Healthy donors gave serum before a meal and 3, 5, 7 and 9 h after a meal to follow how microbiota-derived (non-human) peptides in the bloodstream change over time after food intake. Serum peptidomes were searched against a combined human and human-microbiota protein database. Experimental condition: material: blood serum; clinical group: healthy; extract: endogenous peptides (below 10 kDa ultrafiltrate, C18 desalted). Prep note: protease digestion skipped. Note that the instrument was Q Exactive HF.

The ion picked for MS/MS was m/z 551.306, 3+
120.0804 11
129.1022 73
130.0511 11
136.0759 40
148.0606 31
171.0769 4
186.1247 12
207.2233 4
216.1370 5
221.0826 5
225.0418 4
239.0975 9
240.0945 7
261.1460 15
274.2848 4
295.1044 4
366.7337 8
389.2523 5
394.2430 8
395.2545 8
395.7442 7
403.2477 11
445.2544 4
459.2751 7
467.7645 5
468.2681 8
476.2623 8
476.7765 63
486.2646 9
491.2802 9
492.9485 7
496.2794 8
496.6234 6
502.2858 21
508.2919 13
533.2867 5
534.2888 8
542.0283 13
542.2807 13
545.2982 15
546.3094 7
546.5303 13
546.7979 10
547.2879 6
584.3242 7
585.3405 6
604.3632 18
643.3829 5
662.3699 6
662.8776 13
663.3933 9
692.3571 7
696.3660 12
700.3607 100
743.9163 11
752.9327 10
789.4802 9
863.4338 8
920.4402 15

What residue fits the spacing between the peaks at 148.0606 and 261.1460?
A difference of 113.0854 is observed; it matches leucine or isoleucine (L/I), residue mass 113.0841.

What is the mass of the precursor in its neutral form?
It comes to 1650.896 Da, via (m/z − 1.00728) × 3.

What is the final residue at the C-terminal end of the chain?
E (glutamate).

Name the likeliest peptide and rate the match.
ERLSVDYGKKSKLE
Confidence: 0.99

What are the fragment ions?
148.06: y1, 261.15: y2, 389.25: y3, 476.26: y4, 604.36: y5, 366.73: y6++, 789.48: y7, 395.25: y7++, 476.78: y8++, 534.29: y9++, 508.29: y13+++, 486.26: b4, 585.34: b5, 700.36: b6, 863.43: b7, 920.44: b8, 696.37: b12++, 752.93: b13++, 130.05: y1-H2O, 186.12: y3-H2O++, 467.76: y8-H2O++, 468.27: b4-H2O, 743.92: b13-H2O++, 545.30: p-H2O+++, 216.14: KS internal, 136.08: immonium Y